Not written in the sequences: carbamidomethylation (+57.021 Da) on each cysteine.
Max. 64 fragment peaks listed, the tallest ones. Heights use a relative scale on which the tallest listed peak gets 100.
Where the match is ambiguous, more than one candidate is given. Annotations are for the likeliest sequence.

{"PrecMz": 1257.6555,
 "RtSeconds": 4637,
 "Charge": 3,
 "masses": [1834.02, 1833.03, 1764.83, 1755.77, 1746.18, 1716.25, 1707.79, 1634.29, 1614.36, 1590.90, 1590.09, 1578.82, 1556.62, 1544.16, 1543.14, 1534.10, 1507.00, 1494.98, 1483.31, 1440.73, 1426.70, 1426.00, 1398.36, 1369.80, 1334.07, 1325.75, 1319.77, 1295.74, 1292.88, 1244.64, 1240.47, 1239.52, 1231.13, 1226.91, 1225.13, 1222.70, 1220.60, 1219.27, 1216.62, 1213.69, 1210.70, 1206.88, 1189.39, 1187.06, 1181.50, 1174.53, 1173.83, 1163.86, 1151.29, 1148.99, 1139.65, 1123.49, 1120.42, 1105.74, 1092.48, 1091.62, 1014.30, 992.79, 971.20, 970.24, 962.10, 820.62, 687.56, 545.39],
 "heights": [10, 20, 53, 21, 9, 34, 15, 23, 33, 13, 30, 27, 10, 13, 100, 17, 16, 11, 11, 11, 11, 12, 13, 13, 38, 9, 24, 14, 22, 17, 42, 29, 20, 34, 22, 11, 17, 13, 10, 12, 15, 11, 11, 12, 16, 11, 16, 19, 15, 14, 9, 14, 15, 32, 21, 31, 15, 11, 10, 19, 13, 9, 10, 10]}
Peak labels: 545.39 -> y5; 992.79 -> y9; 1105.74 -> y10; 1220.60 -> y11; 1319.77 -> y12; 1590.09 -> y16; 1746.18 -> y18; 1833.03 -> y19; 1123.49 -> y23++; 1240.47 -> y25++; 1426.00 -> y28++; 1543.14 -> y30++; 1716.25 -> y33++; 687.56 -> b6; 1163.86 -> b10; 1292.88 -> b11; 820.62 -> b14++; 970.24 -> b17++; 1091.62 -> b20++; 1120.42 -> b21++; 1148.99 -> b22++; 1226.91 -> b24++; 1334.07 -> b26++; 1556.62 -> b30++; 1764.83 -> b34++; 1534.10 -> y30-H2O++; 1755.77 -> b34-H2O++; 1590.90 -> y16 iso1; 1834.02 -> y19 iso1
Rank 1: LVQFQAPHLEEPHLGLESGVGGGVVDLNAFDSTLPK (99%)
Mods: none | Calculated mass: 3769.9315 Da | Explained intensity: 57% | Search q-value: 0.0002 | From protein: Oxaloacetate tautomerase Fahd2a, mitochondrial (Fahd2a, Q3TC72) | Precursor neutral mass: 3769.945 Da | Stretches of unproven order: L1-Q3, F4-A6, P7-H8, L9-E10, P12-H13, G15-E17, G19-V20, G23-V24, N28-F30, S32-L34, P35-K36

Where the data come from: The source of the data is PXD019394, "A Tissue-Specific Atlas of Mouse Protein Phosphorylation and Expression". The sample was prepared from Mus musculus. Sample conditions: run type: fraction series; material: brain; extract: whole proteome, in-gel tryptic digest; fraction: 9. The digest was prepared with trypsin. Acquired on LTQ Orbitrap with CID. The fragment scans are low resolution (about ±0.5 m/z).